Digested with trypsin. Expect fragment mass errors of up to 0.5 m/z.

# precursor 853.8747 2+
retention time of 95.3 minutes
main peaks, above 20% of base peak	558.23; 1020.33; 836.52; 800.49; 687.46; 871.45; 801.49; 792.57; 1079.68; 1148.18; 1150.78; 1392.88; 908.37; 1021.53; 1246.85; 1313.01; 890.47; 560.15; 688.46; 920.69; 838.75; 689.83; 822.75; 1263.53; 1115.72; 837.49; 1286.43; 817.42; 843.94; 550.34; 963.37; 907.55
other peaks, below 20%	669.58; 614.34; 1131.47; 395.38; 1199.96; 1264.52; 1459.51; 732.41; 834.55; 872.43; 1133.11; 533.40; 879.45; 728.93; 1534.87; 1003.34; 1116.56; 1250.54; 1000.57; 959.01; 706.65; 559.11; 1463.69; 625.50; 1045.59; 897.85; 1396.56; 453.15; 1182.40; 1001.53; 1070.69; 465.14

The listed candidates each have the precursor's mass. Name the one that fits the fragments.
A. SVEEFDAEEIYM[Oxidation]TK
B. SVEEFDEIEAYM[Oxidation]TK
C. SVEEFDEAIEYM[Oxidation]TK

Answer: C
Series b and y, matched ions: 9 for A, 8 for B and 12 for C.

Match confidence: 0.99
Peak identities:
* 395.38 = y3
* 558.23 = y4
* 687.46 = y5
* 800.49 = y6
* 871.45 = y7
* 1000.57 = y8
* 1115.72 = y9
* 836.52 = b7
* 907.55 = b8
* 1020.33 = b9
* 1459.51 = b12
* 1131.47 = b10-H2O
* 559.11 = y4 M+1
* 688.46 = y5 M+1
* 837.49 = b7 M+1
* 872.43 = y7 M+1
* 1021.53 = b9 M+1
* 1116.56 = y9 M+1